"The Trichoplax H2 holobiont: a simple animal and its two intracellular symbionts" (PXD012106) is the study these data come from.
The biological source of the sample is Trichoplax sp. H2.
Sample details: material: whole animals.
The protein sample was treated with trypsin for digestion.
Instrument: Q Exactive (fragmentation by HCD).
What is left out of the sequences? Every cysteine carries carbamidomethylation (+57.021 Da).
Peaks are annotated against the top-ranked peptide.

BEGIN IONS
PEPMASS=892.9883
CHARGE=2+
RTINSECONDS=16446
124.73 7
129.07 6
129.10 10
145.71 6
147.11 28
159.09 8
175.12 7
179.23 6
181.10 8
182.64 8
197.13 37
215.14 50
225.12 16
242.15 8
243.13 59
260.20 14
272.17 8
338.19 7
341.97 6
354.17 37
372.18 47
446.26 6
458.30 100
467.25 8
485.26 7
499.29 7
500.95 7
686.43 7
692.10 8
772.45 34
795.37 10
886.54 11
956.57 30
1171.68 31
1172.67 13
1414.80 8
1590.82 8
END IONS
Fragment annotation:
147.11: y1 +K
260.20: y2 +I
458.30: y4 +PT
772.45: y7 +SNL
956.57: y9 +AL
1171.68: y11 +SQ
243.13: b2 +EI
372.18: b3 +E
485.26: b4 +L
129.10: y1-H2O
225.12: b2-H2O
354.17: b3-H2O
467.25: b4-H2O
215.14: a2
Peptide candidates:
- EIELESQALSNLPTIK [0.99]
Modified residues: none; Formula: C78H133N19O28; Precursor mass error: +3.0 ppm; Share of listed intensity explained: 70%; Backbone bonds with an ion: 9 of 15; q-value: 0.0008; From protein: Complement component 1 Q subcomponent-binding protein, mitochondrial (TRIADDRAFT_57265, B3RYY9); Neutral mass: 1783.962 Da